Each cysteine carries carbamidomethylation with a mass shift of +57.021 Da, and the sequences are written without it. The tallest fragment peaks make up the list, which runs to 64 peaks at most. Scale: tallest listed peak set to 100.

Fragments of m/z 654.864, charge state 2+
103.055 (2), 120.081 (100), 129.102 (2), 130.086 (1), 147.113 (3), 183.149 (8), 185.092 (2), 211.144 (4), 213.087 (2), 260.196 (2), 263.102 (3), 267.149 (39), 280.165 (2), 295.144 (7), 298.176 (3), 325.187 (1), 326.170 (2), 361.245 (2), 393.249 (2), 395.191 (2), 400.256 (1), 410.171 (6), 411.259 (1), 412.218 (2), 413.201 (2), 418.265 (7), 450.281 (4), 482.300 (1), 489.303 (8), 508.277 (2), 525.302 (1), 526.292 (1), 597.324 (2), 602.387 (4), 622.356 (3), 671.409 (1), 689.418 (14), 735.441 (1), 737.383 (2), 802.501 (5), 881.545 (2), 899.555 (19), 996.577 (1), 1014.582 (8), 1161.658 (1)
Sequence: FFDPLSLAGTIK
Certainty: 0.99
PTMs: none
Theoretical neutral mass: 1307.7125 Da
Matched intensity: 93%
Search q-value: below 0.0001
Peak identities: imm(F) (120.081) | y1-H2O (129.102) | y1-NH3 (130.086) | y1 (147.113) | int PL-CO (183.149) | int DP-CO (185.092) | int PL (211.144) | int DP (213.087) | y2 (260.196) | int FD (263.102) | a2 (267.149) | int PLS-H2O (280.165) | b2 (295.144) | int PLS (298.176) | int DPL (326.170) | y3 (361.245) | y4-H2O (400.256) | b3 (410.171) | int PLSL (411.259) | int DPLS (413.201) | y4 (418.265) | y9^2+ (450.281) | int PLSLA (482.300) | y5 (489.303) | y6 (602.387) | y7-H2O (671.409) | y7 (689.418) | y8 (802.501) | y9-H2O (881.545) | y9 (899.555) | y10-H2O (996.577) | y10 (1014.582) | y11 (1161.658)

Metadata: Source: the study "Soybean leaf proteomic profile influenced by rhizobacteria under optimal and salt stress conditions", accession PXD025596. Organism of origin: Glycine max. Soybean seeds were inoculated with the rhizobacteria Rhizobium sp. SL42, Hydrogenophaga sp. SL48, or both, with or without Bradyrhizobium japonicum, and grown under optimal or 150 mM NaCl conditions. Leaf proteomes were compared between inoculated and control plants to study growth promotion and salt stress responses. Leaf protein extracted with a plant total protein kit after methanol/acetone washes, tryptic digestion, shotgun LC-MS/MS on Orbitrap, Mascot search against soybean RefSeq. The proteins were cleaved with trypsin. Mass spectrometer: Q Exactive HF.